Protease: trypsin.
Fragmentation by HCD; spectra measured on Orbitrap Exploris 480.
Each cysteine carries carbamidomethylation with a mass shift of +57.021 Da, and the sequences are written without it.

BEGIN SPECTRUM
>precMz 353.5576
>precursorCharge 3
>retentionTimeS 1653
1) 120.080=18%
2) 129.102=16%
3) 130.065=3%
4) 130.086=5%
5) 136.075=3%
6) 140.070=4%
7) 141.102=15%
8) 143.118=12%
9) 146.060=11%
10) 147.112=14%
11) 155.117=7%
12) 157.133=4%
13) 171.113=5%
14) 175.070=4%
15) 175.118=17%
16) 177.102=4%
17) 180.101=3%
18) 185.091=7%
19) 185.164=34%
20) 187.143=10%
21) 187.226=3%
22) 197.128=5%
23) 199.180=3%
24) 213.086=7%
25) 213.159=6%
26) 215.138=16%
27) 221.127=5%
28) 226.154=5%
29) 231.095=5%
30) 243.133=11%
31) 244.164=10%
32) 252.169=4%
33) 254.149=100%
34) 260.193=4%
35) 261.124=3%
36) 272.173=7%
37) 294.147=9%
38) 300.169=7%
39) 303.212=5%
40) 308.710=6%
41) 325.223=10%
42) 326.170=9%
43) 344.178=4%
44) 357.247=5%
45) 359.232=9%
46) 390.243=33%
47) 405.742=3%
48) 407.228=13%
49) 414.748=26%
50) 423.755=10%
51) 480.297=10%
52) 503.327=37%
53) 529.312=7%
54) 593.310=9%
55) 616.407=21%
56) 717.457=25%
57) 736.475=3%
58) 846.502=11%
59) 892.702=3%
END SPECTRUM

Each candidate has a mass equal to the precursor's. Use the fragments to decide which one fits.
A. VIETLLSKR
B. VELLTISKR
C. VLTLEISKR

A

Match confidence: 99%
Fragment matches: 175.12 -> y1; 185.16 -> a2; 213.16 -> b2; 252.17 -> y4²⁺; 303.21 -> y2; 308.71 -> y5²⁺; 326.17 -> int. IET-H2O; 344.18 -> int. IET; 359.23 -> y6²⁺; 390.24 -> y3; 414.75 -> y7-H2O²⁺; 423.76 -> y7²⁺; 480.30 -> y8²⁺; 503.33 -> y4; 616.41 -> y5; 717.46 -> y6; 846.50 -> y7